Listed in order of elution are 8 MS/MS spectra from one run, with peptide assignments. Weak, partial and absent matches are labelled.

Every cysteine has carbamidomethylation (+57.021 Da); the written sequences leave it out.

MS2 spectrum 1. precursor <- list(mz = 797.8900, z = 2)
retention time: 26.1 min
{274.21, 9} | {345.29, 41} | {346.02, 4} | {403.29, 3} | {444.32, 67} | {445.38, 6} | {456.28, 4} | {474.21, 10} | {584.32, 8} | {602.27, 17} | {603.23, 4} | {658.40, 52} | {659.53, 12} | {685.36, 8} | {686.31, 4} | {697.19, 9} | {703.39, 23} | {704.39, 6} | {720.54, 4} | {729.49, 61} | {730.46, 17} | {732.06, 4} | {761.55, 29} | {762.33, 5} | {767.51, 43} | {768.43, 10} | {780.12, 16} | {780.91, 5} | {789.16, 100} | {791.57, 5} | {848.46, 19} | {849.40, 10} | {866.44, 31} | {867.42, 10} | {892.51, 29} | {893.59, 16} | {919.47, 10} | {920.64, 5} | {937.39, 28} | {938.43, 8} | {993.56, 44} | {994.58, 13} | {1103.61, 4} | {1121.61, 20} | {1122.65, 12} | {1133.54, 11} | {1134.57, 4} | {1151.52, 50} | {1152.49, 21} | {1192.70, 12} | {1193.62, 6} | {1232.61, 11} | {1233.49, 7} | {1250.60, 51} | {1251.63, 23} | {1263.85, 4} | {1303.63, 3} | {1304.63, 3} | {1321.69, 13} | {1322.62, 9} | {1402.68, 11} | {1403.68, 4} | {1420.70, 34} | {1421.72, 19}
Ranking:
- DSEAAQTYAN(+0.98)VVAVR	high
Chemical formula: C67H107N19O26; Theoretical neutral mass: 1593.7635 Da
Assignments: 274.21 (y_2 +VR), 345.29 (y_3 +A), 444.32 (y_4 +V), 658.40 (y_6 +N(+0.98)V), 729.49 (y_7 +A), 892.51 (y_8 +Y), 993.56 (y_9 +T), 1121.61 (y_10 +Q), 1192.70 (y_11 +A), 697.19 (y_13++ +EA), 403.29 (b_4), 474.21 (b_5 +A), 602.27 (b_6 +Q), 703.39 (b_7 +T), 866.44 (b_8 +Y), 937.39 (b_9 +A), 1151.52 (b_11 +N(+0.98)V), 1250.60 (b_12 +V), 1321.69 (b_13 +A), 1420.70 (b_14 +V), 1103.61 (y_10-H2O), 456.28 (b_5-H2O), 584.32 (b_6-H2O), 685.36 (b_7-H2O), 848.46 (b_8-H2O), 919.47 (b_9-H2O), 1133.54 (b_11-H2O), 1232.61 (b_12-H2O), 1303.63 (b_13-H2O), 1402.68 (b_14-H2O), 789.16 (prec-H2O++), 445.38 (y_4 isotope), 603.23 (b_6 isotope), 659.53 (y_6 isotope), 704.39 (b_7 isotope), 730.46 (y_7 isotope), 867.42 (b_8 isotope), 893.59 (y_8 isotope), 920.64 (b_9-H2O isotope), 938.43 (b_9 isotope), 994.58 (y_9 isotope), 1122.65 (y_10 isotope), 1152.49 (b_11 isotope), 1193.62 (y_11 isotope), 1251.63 (b_12 isotope), 1322.62 (b_13 isotope), 1421.72 (b_14 isotope)

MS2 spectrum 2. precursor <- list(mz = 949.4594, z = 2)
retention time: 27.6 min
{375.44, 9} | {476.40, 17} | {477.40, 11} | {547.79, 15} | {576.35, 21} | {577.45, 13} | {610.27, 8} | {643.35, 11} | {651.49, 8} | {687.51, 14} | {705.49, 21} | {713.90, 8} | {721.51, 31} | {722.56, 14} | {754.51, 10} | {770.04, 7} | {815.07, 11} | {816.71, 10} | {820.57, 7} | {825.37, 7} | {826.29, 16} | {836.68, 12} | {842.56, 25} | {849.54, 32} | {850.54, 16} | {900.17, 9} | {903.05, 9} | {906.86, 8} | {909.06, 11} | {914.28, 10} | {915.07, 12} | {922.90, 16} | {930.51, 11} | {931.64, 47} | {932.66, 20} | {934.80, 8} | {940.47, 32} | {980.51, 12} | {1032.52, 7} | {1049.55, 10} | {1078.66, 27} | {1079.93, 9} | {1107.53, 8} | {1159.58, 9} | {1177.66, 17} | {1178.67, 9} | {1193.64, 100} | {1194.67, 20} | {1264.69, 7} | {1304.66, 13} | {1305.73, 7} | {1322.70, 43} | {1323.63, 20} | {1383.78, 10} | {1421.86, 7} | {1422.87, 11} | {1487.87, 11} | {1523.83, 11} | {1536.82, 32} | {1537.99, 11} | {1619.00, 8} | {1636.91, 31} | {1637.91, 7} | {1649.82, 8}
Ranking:
- TFIDVEN(+0.98)QTGASSATISR	very high
Chemical formula: C79H128N22O32; Theoretical neutral mass: 1896.9065 Da; Organism: Eubacterium limosum
Assignments: 375.44 (y_3 +ISR), 476.40 (y_4 +T), 721.51 (y_7 +SSA), 849.54 (y_9 +GA), 1078.66 (y_11 +QT), 1193.64 (y_12 +N(+0.98)), 1322.70 (y_13 +E), 1421.86 (y_14 +V), 1536.82 (y_15 +D), 1649.82 (y_16 +I), 825.37 (y_16++), 576.35 (b_5), 705.49 (b_6 +E), 820.57 (b_7 +N(+0.98)), 1049.55 (b_9 +QT), 1177.66 (b_11 +GA), 1264.69 (b_12 +S), 1422.87 (b_14 +SA), 1523.83 (b_15 +T), 1636.91 (b_16 +I), 687.51 (b_6-H2O), 930.51 (b_8-H2O), 931.64 (b_8-NH3), 1032.52 (b_9-NH3), 1159.58 (b_11-H2O), 940.47 (prec-H2O++), 722.56 (y_7 isotope), 850.54 (y_9 isotope), 932.66 (b_8-NH3 isotope), 1178.67 (b_11 isotope), 1194.67 (y_12 isotope), 1323.63 (y_13 isotope), 1537.99 (y_15 isotope), 1637.91 (b_16 isotope)

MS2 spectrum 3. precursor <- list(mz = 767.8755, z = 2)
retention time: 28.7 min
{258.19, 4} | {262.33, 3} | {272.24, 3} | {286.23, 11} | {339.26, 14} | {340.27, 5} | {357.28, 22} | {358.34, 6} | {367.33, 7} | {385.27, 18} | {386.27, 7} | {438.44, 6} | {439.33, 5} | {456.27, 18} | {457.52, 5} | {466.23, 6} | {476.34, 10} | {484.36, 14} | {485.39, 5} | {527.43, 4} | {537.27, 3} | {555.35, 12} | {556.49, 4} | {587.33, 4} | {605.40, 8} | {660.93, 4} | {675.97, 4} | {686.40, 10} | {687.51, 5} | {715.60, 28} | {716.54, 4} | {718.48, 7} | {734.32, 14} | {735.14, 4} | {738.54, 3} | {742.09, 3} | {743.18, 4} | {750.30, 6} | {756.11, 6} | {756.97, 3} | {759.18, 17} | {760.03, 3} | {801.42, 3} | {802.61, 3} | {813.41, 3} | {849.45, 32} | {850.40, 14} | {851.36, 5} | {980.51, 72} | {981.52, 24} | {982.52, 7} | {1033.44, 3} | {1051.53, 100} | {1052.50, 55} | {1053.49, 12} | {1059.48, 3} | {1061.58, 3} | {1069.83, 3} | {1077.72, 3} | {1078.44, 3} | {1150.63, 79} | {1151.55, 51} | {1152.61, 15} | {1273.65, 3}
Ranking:
- VN(+0.98)GIVAMDEETISR	very high
Chemical formula: C63H107N17O25S; Theoretical neutral mass: 1533.7345 Da
Assignments: 262.33 (y_2 +SR), 476.34 (y_4 +TI), 605.40 (y_5 +E), 734.32 (y_6 +E), 849.45 (y_7 +D), 980.51 (y_8 +M), 1051.53 (y_9 +A), 1150.63 (y_10 +V), 660.93 (y_12++ +GI), 718.48 (y_13++ +N(+0.98)), 272.24 (b_3 +VN(+0.98)G), 385.27 (b_4 +I), 484.36 (b_5 +V), 555.35 (b_6 +A), 686.40 (b_7 +M), 801.42 (b_8 +D), 1059.48 (b_10 +EE), 1273.65 (b_12 +TI), 587.33 (y_5-H2O), 1033.44 (y_9-H2O), 367.33 (b_4-H2O), 466.23 (b_5-H2O), 537.27 (b_6-H2O), 456.27 (a_5), 527.43 (a_6), 357.28 (a_4 or y_3-H2O), 759.18 (prec-H2O++), 485.39 (b_5 isotope), 556.49 (b_6 isotope), 687.51 (b_7 isotope), 735.14 (y_6 isotope), 850.40 (y_7 isotope), 981.52 (y_8 isotope), 1052.50 (y_9 isotope), 1151.55 (y_10 isotope)

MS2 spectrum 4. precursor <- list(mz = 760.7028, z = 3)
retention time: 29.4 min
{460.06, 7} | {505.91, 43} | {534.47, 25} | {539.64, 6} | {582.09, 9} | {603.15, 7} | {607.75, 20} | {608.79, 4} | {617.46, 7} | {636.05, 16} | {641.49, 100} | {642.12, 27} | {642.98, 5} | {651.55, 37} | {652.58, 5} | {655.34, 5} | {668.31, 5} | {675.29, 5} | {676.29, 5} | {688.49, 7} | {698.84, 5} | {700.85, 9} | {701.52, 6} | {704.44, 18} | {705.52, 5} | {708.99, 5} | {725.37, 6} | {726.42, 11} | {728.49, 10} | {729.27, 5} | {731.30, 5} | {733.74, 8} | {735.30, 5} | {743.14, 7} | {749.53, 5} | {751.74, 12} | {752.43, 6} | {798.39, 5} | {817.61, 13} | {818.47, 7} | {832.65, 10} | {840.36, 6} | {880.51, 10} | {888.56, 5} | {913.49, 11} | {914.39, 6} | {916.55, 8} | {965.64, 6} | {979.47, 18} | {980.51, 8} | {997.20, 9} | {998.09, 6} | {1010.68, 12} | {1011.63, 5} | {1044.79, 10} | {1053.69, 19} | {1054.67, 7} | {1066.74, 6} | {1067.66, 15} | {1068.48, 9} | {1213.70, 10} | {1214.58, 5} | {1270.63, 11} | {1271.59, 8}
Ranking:
- DAN(+0.98)GAHITVVSM(+15.99)GPPQADDVLR	moderate
Assignments: 617.46 (y_5), 688.49 (y_6 +A), 913.49 (y_8 +PQ), 1010.68 (y_9 +P), 505.91 (y_9++), 1067.66 (y_10 +G), 651.55 (y_12++ +SM(+15.99)), 700.85 (y_13++ +V), 641.49 (y_18+++), 880.51 (b_9), 979.47 (b_10 +V), 1066.74 (b_11 +S), 1213.70 (b_12 +M(+15.99)), 1270.63 (b_13 +G), 636.05 (b_13++), 832.65 (b_17++), 997.20 (b_20++ +DDV), 1053.69 (b_21++ +L), 798.39 (y_7-H2O), 1044.79 (b_21-H2O++), 607.75 (b_12++ or y_11++), 914.39 (y_8 isotope), 980.51 (b_10 isotope), 1011.63 (y_9 isotope), 1068.48 (y_10 isotope), 1271.59 (b_13 isotope)

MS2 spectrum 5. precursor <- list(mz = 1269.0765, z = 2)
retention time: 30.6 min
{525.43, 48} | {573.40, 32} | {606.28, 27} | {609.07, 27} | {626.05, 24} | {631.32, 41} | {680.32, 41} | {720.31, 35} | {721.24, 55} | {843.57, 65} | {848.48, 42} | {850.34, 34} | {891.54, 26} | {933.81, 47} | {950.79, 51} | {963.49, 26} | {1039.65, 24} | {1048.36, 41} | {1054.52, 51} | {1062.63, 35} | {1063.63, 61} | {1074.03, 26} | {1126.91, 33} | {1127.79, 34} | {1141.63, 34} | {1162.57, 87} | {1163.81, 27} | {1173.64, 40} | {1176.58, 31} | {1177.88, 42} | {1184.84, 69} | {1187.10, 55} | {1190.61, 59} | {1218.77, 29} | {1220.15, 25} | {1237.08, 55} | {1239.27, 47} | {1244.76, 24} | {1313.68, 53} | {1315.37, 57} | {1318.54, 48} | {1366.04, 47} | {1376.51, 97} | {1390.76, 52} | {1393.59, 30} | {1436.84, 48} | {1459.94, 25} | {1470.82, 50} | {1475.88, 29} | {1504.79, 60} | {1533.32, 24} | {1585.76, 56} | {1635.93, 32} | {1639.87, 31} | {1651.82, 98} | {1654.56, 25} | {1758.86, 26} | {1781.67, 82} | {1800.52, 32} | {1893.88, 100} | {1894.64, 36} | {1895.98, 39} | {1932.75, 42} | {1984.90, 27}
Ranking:
- EGENLTIEFQN(+0.98)AQGDVANADMAAK	moderate
- EGENLTIEFQ(+0.98)NAQGDVANADMAAK	very low
Assignments for the first candidate: 606.28 (y_6), 720.31 (y_7 +N), 1062.63 (y_11), 1190.61 (y_12 +Q), 631.32 (y_13++ +A), 1376.51 (y_14 +N(+0.98)), 1504.79 (y_15 +Q), 1651.82 (y_16 +F), 1893.88 (y_18 +IE), 1054.52 (y_20++ +LT), 1475.88 (b_13), 1984.90 (b_19-H2O)

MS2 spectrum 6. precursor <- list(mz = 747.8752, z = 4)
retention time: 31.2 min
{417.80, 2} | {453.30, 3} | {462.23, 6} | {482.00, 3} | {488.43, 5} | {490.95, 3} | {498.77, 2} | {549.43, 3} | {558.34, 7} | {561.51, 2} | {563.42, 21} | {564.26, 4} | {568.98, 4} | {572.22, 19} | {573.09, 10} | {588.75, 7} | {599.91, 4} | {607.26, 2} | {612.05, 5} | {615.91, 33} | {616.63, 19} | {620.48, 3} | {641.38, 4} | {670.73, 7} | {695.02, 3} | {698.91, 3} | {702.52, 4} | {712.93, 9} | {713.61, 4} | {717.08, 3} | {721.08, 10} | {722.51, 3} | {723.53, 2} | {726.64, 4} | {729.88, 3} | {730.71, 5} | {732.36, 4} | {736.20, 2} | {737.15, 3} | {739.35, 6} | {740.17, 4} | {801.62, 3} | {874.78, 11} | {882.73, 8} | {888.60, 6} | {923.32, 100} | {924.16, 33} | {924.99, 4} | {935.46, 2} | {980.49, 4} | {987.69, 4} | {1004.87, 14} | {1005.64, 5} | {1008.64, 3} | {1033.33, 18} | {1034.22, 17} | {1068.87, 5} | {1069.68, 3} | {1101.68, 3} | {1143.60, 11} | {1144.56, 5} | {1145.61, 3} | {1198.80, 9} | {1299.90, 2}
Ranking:
- GAHGIEGTEAGYPPFSALGITNVADETGKK as its M+1 isotope	high
Chemical formula: C131H203N35O45; Theoretical neutral mass: 2986.4672 Da
Assignments: 616.63 (y_12++), 874.78 (y_17++), 615.91 (y_18+++ +P), 1033.33 (y_20++ +GY), 712.93 (y_21+++ +A), 980.49 (b_11), 1143.60 (b_12 +Y), 572.22 (b_12++), 563.42 (b_12-H2O++), 923.32 (y_18++ or b_10), 1004.87 (y_19++ or b_21-H2O++), 1144.56 (b_12 isotope)

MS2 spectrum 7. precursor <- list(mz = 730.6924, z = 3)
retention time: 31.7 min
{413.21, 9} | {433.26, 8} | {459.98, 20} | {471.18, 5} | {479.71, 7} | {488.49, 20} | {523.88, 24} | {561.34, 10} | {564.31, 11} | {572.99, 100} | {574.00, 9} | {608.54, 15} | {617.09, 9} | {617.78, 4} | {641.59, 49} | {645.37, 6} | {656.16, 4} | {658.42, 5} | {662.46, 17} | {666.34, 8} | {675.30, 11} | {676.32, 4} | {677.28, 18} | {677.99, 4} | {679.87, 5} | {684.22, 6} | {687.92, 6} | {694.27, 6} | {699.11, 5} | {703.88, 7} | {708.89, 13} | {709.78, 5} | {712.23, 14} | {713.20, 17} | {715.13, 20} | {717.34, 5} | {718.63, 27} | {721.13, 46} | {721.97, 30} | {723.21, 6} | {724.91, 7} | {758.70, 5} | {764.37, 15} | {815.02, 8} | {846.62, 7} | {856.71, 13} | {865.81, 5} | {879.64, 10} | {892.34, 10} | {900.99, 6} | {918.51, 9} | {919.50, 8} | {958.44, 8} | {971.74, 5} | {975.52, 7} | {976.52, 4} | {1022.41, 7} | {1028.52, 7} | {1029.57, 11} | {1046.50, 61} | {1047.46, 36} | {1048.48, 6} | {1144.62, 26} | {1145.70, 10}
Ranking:
- VDATEEEIAAAQEAVTTAQNK as its M+1 isotope	high
Chemical formula: C90H149N25O38; Theoretical neutral mass: 2188.0495 Da
Assignments: 561.34 (y_5), 662.46 (y_6 +T), 958.44 (b_9), 1029.57 (b_10 +A), 715.13 (b_14++), 815.02 (b_16++ +VT), 900.99 (b_18++ +TA), 856.71 (b_17-H2O++)

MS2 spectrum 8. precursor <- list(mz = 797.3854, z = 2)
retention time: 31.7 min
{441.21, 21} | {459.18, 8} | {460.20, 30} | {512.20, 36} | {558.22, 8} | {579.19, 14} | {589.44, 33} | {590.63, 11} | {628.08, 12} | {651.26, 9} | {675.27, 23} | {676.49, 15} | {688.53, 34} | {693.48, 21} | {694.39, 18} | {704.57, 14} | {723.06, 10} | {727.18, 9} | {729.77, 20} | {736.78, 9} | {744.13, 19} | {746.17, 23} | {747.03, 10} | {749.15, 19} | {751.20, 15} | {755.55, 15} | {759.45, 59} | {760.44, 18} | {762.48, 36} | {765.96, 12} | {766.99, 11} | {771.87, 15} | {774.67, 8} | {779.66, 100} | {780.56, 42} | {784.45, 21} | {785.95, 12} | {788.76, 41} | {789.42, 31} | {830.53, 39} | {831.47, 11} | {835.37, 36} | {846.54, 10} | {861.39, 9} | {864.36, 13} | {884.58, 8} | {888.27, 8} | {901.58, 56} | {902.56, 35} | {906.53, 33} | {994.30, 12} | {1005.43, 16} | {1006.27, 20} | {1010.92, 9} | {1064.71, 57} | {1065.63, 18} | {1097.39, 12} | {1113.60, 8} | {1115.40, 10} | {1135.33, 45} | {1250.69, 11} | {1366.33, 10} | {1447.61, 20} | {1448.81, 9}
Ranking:
- EVDDAYAAAVEN(+0.98)VVK	high
Chemical formula: C69H108N16O27; Theoretical neutral mass: 1592.7570 Da; Organism: Eubacterium limosum
Assignments: 460.20 (y_4), 589.44 (y_5 +E), 688.53 (y_6 +V), 759.45 (y_7 +A), 830.53 (y_8 +A), 901.58 (y_9 +A), 1064.71 (y_10 +Y), 1135.33 (y_11 +A), 1250.69 (y_12 +D), 459.18 (b_4), 693.48 (b_6 +AY), 835.37 (b_8 +AA), 906.53 (b_9 +A), 1005.43 (b_10 +V), 1447.61 (b_14), 884.58 (y_9-NH3), 441.21 (b_4-H2O), 512.20 (b_5-H2O), 675.27 (b_6-H2O), 888.27 (b_9-H2O), 788.76 (prec-H2O++), 590.63 (y_5 isotope), 760.44 (y_7 isotope), 831.47 (y_8 isotope), 902.56 (y_9 isotope), 1065.63 (y_10 isotope), 1448.81 (b_14 isotope)

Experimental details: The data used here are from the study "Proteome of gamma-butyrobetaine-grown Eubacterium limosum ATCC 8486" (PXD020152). The sample under study is from Eubacterium limosum. Protease used: trypsin. The instrument used was Orbitrap Fusion. Fragment tolerance: 0.5 m/z.